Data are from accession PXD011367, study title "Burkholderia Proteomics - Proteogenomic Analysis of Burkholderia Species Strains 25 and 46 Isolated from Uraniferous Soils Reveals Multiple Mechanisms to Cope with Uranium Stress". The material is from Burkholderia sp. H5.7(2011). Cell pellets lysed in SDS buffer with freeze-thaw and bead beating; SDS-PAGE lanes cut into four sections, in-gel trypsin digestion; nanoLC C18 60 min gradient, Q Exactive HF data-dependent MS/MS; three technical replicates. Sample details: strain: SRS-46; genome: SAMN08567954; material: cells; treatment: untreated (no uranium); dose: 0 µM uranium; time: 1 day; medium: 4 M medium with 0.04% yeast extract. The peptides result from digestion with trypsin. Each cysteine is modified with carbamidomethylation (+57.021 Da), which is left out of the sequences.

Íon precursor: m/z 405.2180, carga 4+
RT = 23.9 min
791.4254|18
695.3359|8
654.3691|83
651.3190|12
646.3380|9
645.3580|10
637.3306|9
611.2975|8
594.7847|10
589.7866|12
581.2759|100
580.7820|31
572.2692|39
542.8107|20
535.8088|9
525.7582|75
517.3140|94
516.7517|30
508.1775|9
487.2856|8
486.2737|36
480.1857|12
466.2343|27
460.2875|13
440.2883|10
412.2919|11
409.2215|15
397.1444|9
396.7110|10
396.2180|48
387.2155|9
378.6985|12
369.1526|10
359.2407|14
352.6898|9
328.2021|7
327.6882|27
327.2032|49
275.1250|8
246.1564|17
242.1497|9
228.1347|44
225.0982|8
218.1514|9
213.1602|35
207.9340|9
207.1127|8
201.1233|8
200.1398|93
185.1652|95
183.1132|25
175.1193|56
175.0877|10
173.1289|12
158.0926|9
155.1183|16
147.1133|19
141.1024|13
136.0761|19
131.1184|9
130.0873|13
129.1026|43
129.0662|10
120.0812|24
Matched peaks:
175.1193: y(1) +R
246.1564: y(2) +A
359.2407: y(3) +I
460.2875: y(4) +T
517.3140: y(5) +G
654.3691: y(6) +H
327.6882: y(6)^2
791.4254: y(7) +H
396.2180: y(7)^2
525.7582: y(10)^2 +GSD
589.7866: y(11)^2 +Q
213.1602: b(2) +VI
327.2032: b(3) +N
440.2883: b(4) +I
158.0926: y(1)-NH3
387.2155: y(7)-H2O^2
516.7517: y(10)-H2O^2
580.7820: y(11)-H2O^2
581.2759: y(11)-NH3^2
185.1652: a(2)
412.2919: a(4)
200.1398: internal IN-CO
228.1347: internal IN
242.1497: internal IQ
275.1250: internal HH
397.1444: internal GSDH
409.2215: internal HGTI
Shortlist: {"VINIQGSDHHGTIAR": "99%"}
Mods: none
Molecular formula: C68H112N24O22
Monoisotopic mass: 1616.8383 Da
Precursor error: +2.8 ppm
Share of listed intensity explained: 66%
Cleavages seen: 11 of 14